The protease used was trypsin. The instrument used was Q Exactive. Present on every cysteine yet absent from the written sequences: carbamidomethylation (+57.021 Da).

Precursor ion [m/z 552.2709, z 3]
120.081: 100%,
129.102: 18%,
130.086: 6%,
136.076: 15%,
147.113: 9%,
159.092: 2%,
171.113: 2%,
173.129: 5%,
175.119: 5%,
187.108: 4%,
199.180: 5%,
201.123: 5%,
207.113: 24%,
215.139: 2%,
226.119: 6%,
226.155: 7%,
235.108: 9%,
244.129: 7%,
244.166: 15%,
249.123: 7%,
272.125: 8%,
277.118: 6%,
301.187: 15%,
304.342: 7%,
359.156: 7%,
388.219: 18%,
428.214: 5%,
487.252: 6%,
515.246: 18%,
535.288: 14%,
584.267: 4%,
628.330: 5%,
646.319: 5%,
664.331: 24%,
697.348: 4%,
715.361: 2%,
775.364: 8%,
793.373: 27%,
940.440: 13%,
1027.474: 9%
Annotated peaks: 147.113 y1 +K, 244.166 y2 +P, 301.187 y3 +G, 388.219 y4 +S, 535.288 y5 +F, 664.331 y6 +E, 793.373 y7 +E, 940.440 y8 +F, 1027.474 y9 +S, 244.129 b2 +DK, 359.156 b3 +D, 515.246 b5 +GV, 628.330 b6 +I, 715.361 b7 +S, 129.102 y1-H2O, 130.086 y1-NH3, 226.155 y2-H2O, 646.319 y6-H2O, 775.364 y7-H2O, 226.119 b2-H2O, 249.123 b5-H2O²⁺, 697.348 b7-H2O, 487.252 a5, 173.129 int IS-CO, 201.123 int IS, 207.113 int SF-CO, 235.108 int SF, 272.125 int DGV, 277.118 int FE, 120.081 F immonium
Suggested sequence: DKDGVISFEEFSGPK
Chance of being right: 99%
Mods: none
Precursor mass error: +1.4 ppm
Matched intensity: 89%
Bond coverage: 12 of 14
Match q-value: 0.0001
Neutral mass: 1653.791 Da